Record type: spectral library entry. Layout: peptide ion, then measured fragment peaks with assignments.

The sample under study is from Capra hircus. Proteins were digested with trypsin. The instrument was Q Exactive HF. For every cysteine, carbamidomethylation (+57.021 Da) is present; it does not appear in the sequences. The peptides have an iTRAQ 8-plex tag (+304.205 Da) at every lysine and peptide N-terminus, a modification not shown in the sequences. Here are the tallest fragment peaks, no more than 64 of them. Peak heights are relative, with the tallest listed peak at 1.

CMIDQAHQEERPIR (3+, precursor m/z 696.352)
101.071   0.07 <Q immonium>
104.053   0.08 <M immonium>
110.071   1.00 <H immonium>
139.087   0.16
141.092   0.11
141.104   0.09
145.100   0.21
147.109   0.25
149.117   0.07
157.097   0.09
158.094   0.08 <y1-NH3>
159.104   0.18
160.090   0.08
163.112   0.17
165.118   0.14
172.207   0.07
175.119   0.62 <y1>
183.149   0.09
201.182   0.39
203.184   0.31
205.191   0.08
209.105   0.09 <int. AH>
216.080   0.11
219.193   0.33
221.195   0.14
223.201   0.19
227.420   0.14
264.083   0.13
271.182   0.15 <y4^2+>
305.210   0.22 <tag ion>
323.220   0.22
335.704   0.09 <y5^2+>
368.233   0.09 <y3-NH3>
374.231   0.13
385.256   0.29 <y3>
404.276   0.10
451.313   0.11
465.238   0.23 <b1>
521.286   0.18
522.286   0.37
541.356   0.12 <y4>
568.290   0.12 <a2>
577.955   0.22
596.282   0.16 <b2>
609.317   0.25
623.825   0.14 <y10-NH3^2+>
632.325   0.36 <y10^2+>
632.840   0.10
650.350   0.10
653.368   0.08 <y5-NH3>
668.357   0.33
678.336   0.15
709.350   0.09
824.391   0.29 <b4>
891.931   0.22
892.445   0.12
910.476   0.20 <y7-NH3>
942.973   0.10
952.448   0.11 <b5>
1023.493   0.11 <b6>
1047.543   0.12 <y8-NH3>
Match confidence: firm

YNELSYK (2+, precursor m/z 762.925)
103.089   0.06
110.072   0.09
129.103   0.06
136.076   0.27 <Y immonium>
139.086   0.21
141.091   0.26
141.103   0.13
143.108   0.14
145.100   0.33
147.109   0.47
149.117   0.17
157.097   0.12
159.104   0.24
163.111   0.16
165.118   0.10
188.110   0.09
190.152   0.06
201.182   1.00
203.184   0.78
205.190   0.45
216.097   0.06
219.193   0.52
221.194   0.37
223.108   0.06
223.200   0.18
233.131   0.06
244.093   0.11
249.134   0.06
278.113   0.07
304.223   0.08
305.208   0.33 <tag ion>
376.247   0.11
407.153   0.07
418.293   0.08
440.277   0.25 <a1>
451.312   0.54 <y1>
468.273   0.53 <b1>
554.325   0.08 <a2>
582.317   0.36 <b2>
583.303   0.10
614.377   0.25 <y2>
683.361   0.28 <a3>
701.406   0.29 <y3>
711.358   0.70 <b3>
711.507   0.07
717.439   0.07
796.448   0.14 <a4>
814.498   0.06 <y4>
824.441   0.30 <b4>
883.472   0.06 <a5>
893.465   0.19 <b5-H2O>
894.446   0.06 <b5-NH3>
911.473   0.20 <b5>
943.530   0.06 <y5>
1056.519   0.06 <b6-H2O>
1057.572   0.11 <y6>
1074.548   0.06 <b6>
1202.639   0.09
1203.663   0.06
1220.648   0.38
1306.674   0.07
1360.744   0.08
1378.749   0.06
1382.771   0.07
Match confidence: firm

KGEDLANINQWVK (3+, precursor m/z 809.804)
101.071   0.04 <Q immonium>
130.065   0.05
132.077   0.04
139.086   0.07
141.091   0.10
141.103   0.05
143.104   0.04
143.107   0.04
145.100   0.11
147.109   0.20
149.117   0.08
157.097   0.04
159.090   0.13 <W immonium>
159.107   0.04
163.111   0.04
200.139   0.06 <int. NI-CO>
201.182   0.32
203.183   0.26
205.190   0.17
219.193   0.23
221.194   0.21
223.200   0.12
228.134   0.05 <int. NI>
243.109   0.08 <int. NQ>
305.209   0.14 <tag ion>
369.256   0.13 <b1^2+>
397.768   0.04 <b2^2+>
418.293   0.05
451.314   0.50 <y1>
462.289   0.10 <b3^2+>
470.801   0.04
519.300   0.14
519.801   1.00 <b4^2+>
550.383   0.31 <y2>
562.346   0.06
575.845   0.05
576.343   0.30 <b5^2+>
597.863   0.06
611.367   0.04
611.862   0.32 <b6^2+>
654.887   0.08
659.882   0.04 <b7-H2O^2+>
668.386   0.11
668.883   0.95 <b7^2+>
711.431   0.05
725.426   0.12 <b8^2+>
734.396   0.09
736.463   0.15 <y3>
737.503   0.13 <b1>
773.933   0.05 <b9-NH3^2+>
781.461   0.05
782.446   0.20 <b9^2+>
790.956   0.05
820.413   0.05
837.966   0.05 <b10-NH3^2+>
846.480   0.10 <b10^2+>
918.510   0.04
978.567   0.06 <y5>
1032.556   0.08
1038.593   0.11 <b4>
1116.565   0.04
1118.585   0.04
1222.715   0.06 <b6>
1336.755   0.10 <b7>
Match confidence: firm

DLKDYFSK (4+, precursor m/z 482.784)
129.102   0.04
136.076   1.00 <Y immonium>
139.087   0.06
141.092   0.09
143.111   0.05
145.100   0.08
147.109   0.16
149.116   0.08
153.108   0.36
157.097   0.03
159.104   0.04
163.111   0.03
175.119   0.06
183.114   0.02
201.182   0.25
203.184   0.26
205.190   0.15
207.113   0.04
219.193   0.16
221.194   0.16
223.200   0.10
227.419   0.02
251.103   0.09
269.678   0.04 <y2^2+>
283.144   0.04
305.207   0.14 <tag ion>
380.212   0.02
388.281   0.03
402.243   0.02
417.291   0.03
419.231   0.02
420.235   0.65 <b1>
451.314   0.23 <y1>
461.300   0.03
469.315   0.06
491.825   0.02
504.835   0.03
505.327   0.06 <a2>
532.337   0.04
533.321   0.10 <b2>
538.346   0.38 <y2>
540.328   0.05
540.825   0.96 <b4^2+>
548.330   0.08 <int. KD>
549.319   0.07
550.346   0.09
608.358   0.06
622.354   0.05 <b5^2+>
661.414   0.07 <int. LKD>
662.400   0.16
685.413   0.08 <y3>
758.434   0.03
776.441   0.14
820.492   0.06
823.497   0.05
860.447   0.02
862.458   0.03
911.504   0.03
920.525   0.02
932.537   0.02
934.526   0.05
938.542   0.04
939.523   0.04
940.544   0.02
Match confidence: firm